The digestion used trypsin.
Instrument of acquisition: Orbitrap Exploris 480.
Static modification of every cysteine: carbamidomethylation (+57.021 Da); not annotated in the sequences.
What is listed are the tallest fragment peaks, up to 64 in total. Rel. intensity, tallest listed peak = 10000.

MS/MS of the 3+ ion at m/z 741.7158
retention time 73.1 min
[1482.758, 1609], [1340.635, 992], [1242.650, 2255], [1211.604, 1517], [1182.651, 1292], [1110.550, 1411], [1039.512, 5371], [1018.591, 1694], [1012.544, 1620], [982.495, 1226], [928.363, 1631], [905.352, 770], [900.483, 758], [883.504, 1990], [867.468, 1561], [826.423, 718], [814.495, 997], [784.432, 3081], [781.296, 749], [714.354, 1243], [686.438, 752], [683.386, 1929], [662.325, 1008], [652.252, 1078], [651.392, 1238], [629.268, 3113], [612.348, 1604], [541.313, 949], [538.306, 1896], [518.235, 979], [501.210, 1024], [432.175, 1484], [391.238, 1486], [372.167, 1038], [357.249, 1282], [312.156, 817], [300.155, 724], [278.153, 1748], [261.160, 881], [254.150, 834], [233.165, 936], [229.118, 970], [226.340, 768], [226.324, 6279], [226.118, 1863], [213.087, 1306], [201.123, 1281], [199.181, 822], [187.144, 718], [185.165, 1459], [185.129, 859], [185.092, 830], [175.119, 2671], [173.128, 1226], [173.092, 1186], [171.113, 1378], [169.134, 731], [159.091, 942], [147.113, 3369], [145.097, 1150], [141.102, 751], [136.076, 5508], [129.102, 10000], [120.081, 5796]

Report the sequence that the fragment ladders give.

The precursor appears at m/z 741.7158 with charge 3+; its neutral mass is 2222.126 Da.

Stepping through the y ions from the C-terminus, beginning from water plus a proton (19.018):
y1 147.113: +128.095 = K
y2 278.153: +131.040 = M
y3 391.238: +113.085 = L/I
y4 538.306: +147.068 = F
y5 651.392: +113.086 = L/I
y7 867.468: +216.076 = a gap consistent with D + T, or E + S
y8 982.495: +115.027 = D
y9 1039.512: +57.017 = G
y10 1110.550: +71.038 = A
y11 1211.604: +101.054 = T
y12 1340.635: +129.031 = E
The last y ion falls 882.50 short of MH+, which corresponds to an unassigned stretch

The b ions, taken from the N-terminus, build up from a proton (1.007):
b 541.313: +540.306 = an unassigned stretch
b 612.348: +71.035 = A
b 683.386: +71.038 = A
b 784.432: +101.046 = T
b 883.504: +99.072 = V
b 1012.544: +129.040 = E

These singly charged ions give only part of the sequence: [540.306 Da]AATVETAGD[216.076 Da]LFLMK. Mass does not tell L from I, so L stands for either.

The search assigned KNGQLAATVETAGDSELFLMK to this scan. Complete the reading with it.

KNGQL accounts for the 540.306 gap (calc. 540.302).
SE accounts for the 216.076 gap (calc. 216.075).
Its calculated mass is 2222.125 Da, and the precursor gives 2222.126.

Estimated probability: 99%
Peak identities: y1+ at 147.113 | y2+ at 278.153 | y3+ at 391.238 | y4+ at 538.306 | y5+ at 651.392 | y7+ at 867.468 | y8+ at 982.495 | y9+ at 1039.512 | y10+ at 1110.550 | y11+ at 1211.604 | y12+ at 1340.635 | b5+ at 541.313 | b6+ at 612.348 | b7+ at 683.386 | b8+ at 784.432 | b9+ at 883.504 | b10+ at 1012.544 | y1-H2O+ at 129.102 | b2-NH3+ at 226.118 | Imm-F at 120.081